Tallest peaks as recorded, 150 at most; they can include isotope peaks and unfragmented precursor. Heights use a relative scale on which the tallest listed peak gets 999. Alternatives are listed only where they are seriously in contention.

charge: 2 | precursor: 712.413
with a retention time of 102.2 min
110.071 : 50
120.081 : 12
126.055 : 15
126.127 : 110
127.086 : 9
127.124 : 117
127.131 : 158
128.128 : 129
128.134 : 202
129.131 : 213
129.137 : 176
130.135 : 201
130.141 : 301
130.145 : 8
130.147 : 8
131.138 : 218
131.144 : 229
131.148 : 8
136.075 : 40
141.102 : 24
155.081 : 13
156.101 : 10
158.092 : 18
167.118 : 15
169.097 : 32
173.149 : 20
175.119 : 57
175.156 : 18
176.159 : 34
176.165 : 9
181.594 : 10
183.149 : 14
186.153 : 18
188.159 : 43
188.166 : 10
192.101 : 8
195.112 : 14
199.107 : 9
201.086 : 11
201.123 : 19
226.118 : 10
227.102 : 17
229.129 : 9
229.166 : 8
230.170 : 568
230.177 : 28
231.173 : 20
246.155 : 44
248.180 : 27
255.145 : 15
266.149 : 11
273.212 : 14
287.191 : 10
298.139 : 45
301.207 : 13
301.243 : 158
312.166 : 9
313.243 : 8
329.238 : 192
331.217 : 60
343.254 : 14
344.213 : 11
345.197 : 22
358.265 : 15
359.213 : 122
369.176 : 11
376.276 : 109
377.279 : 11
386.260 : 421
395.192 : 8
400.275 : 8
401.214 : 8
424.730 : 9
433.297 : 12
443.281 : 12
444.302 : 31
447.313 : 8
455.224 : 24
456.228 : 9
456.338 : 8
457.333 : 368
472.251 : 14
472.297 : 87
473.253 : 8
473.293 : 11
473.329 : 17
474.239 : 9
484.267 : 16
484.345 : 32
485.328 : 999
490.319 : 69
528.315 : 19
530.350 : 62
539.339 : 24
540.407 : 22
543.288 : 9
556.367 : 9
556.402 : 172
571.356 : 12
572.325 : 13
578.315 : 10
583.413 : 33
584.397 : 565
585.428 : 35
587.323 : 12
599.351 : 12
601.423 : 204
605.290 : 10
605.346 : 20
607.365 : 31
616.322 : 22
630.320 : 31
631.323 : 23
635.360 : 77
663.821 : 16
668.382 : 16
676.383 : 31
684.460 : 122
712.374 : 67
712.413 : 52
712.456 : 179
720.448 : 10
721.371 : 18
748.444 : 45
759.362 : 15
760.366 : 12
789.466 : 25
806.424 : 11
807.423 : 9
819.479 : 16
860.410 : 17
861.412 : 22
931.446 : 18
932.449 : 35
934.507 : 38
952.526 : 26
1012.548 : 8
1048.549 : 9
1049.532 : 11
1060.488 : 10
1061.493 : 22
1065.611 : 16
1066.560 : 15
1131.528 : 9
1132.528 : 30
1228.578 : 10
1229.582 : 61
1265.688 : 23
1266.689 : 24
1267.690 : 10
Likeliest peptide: [+229.1629]-ELYLADNK[+229.1629] (confidence 0.90)
Calculated monoisotopic mass: 1422.8124 Da | Explained intensity: 41% | Observed mass: 1422.811 Da
What each peak is:
- reporter, 126.127
- reporter, 127.124
- reporter, 127.131
- reporter, 128.128
- reporter, 128.134
- reporter, 129.131
- reporter, 129.137
- reporter, 130.135
- reporter, 130.141
- reporter, 130.145
- reporter, 130.147
- reporter, 131.138
- reporter, 131.144
- reporter, 131.148
- imm(Y), 136.075
- cleaved tag, 230.170
- cleaved tag 13C, 231.173
- a1, 331.217
- y1-H2O, 358.265
- b1, 359.213
- y1, 376.276
- y1 13C, 377.279
- a2, 444.302
- b2, 472.297
- y2-NH3, 473.293
- y2, 490.319
- y3, 605.346
- a3, 607.365
- b3, 635.360
- y4, 676.383
- p^2, 712.413
- a4, 720.448
- b4, 748.444
- y5, 789.466
- b5, 819.479
- b6, 934.507
- y6, 952.526
- b7, 1048.549
- y7, 1065.611

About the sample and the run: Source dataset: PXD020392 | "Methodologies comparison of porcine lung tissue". Sampled organism(s): Sus scrofa domesticus. Sample conditions: material: lung tissue; tmt mix: control and hydrogen sulfide inhalation lung samples; fraction: fraction 4. Enzyme: trypsin. Fragmentation was carried out by HCD, with Orbitrap Fusion Lumos as the instrument.